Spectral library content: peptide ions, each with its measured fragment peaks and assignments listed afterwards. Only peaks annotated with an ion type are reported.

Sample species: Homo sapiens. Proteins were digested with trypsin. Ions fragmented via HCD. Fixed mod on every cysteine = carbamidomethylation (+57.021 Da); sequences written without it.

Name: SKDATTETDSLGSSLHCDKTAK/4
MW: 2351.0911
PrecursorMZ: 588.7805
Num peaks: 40
102.055 30 Imm-E
110.072 11 Imm-H
129.102 98 y1-H2O+
130.086 13 y1-NH3+
147.113 24 y1+
171.113 4 internal-LG
185.092 6 internal-TT-H2O
187.073 7 internal-DA
201.124 11 y2-NH3+
203.066 4 internal-DS
203.103 7 internal-TT
213.087 7 internal-TE-H2O
216.134 13 b2+
217.081 13 internal-TD
218.150 14 y2+
231.099 10 internal-TE
258.145 4 internal-SLG
319.200 9 y3+
402.199 4 b4+
430.211 8 y7++
447.296 10 y4+
485.239 12 b5-H2O+
503.248 12 b5+
564.775 8 y10-H2O++
573.784 12 y10++
586.287 10 b6-H2O+
593.289 15 y11-H2O++
602.292 100 y11++
658.834 35 y12++
702.352 39 y13++
722.341 15 y6+
733.331 13 b7+
759.864 29 y14++
801.393 10 y15-H2O++
810.386 19 y15++
859.413 15 y7+
865.894 7 y16-H2O++
1018.433 8 b10-H2O+
1036.432 4 b10+
1203.572 4 y11+
Assignment confidence: confident

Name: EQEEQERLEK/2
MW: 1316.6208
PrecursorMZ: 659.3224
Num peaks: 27
129.103 7 y1-H2O+
130.087 6 y1-NH3+
147.114 14 y1+
240.100 24 b2-H2O+
241.084 7 b2-NH3+
258.110 11 b2+
258.145 5 y2-H2O+
259.093 4 internal-EE
276.158 6 y2+
369.143 10 b3-H2O+
389.241 4 y3+
498.185 3 b4-H2O+
530.773 7 y8++
545.345 10 y4+
585.797 5 y9-H2O++
586.289 9 y9-NH3++
594.803 7 y9++
650.318 100 parent-H2O++
674.391 10 y5+
802.449 14 y6+
913.473 3 y7-H2O+
929.402 4 b7+
931.491 18 y7+
1024.480 6 b8-H2O+
1060.534 32 y8+
1153.522 11 b9-H2O+
1171.535 14 b9+
Assignment confidence: confident

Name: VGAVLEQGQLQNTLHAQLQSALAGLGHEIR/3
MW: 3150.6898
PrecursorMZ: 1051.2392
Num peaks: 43
110.071 11 Imm-H
157.097 23 b2+
175.119 13 y1+
228.134 100 b3+
288.203 13 y2+
299.207 49 a4+
327.202 45 b4+
341.217 46 internal-GAVL
371.191 11 internal-LEQ
412.290 23 a5+
440.287 27 b5+
470.260 26 internal-VLEQ
569.329 20 b6+
611.322 24 y5+
697.386 17 b7+
781.430 37 y7+
852.466 29 y8+
882.465 14 b9+
942.509 11 b18-NH3++
965.549 21 y9+
995.541 9 b10+
1036.587 13 y10+
1045.572 16 parent-NH3+++
1070.564 14 y20-NH3++
1079.084 13 y20++
1123.622 27 b11+
1135.620 20 y21++
1136.119 37 y21++ 13C
1199.648 11 y22++
1219.653 11 b12-H2O+
1228.173 46 y23++
1251.689 22 y12+
1292.204 28 y24++
1347.693 9 y25-H2O++
1348.212 14 y25-NH3++
1356.719 36 y25++
1357.213 74 y25++ 13C
1359.719 31 b27-NH3++
1364.762 11 y13+
1365.761 12 y13+ 13C
1413.252 28 y26++
1413.754 58 y26++ 13C
1563.849 14 y15+
Assignment confidence: confident

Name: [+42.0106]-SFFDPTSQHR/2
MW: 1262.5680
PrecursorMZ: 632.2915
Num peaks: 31
110.071 3 Imm-H
120.081 64 Imm-F
171.113 2 internal-PT-CO
175.119 8 y1+
199.108 2 internal-PT
235.107 2 internal-FD-CO
259.107 33 b2-H2O+
263.103 3 internal-FD
267.149 8 internal-FF-CO
277.118 9 b2+
295.145 4 internal-FF
312.178 4 y2+
354.181 2 y6-H2O++
363.188 30 y6++
396.190 3 a3+
410.170 17 internal-FFD
420.702 6 y7++
424.186 3 b3+
440.235 3 y3+
494.236 3 y8++
521.203 2 b4-H2O+
527.268 9 y4+
551.254 2 internal-PTSQH
628.316 10 y5+
707.354 4 y6-H2O+
708.345 5 y6-NH3+
725.367 100 y6+
822.381 2 y7-H2O+
823.369 2 y7-NH3+
840.394 27 y7+
987.464 11 y8+
Assignment confidence: confident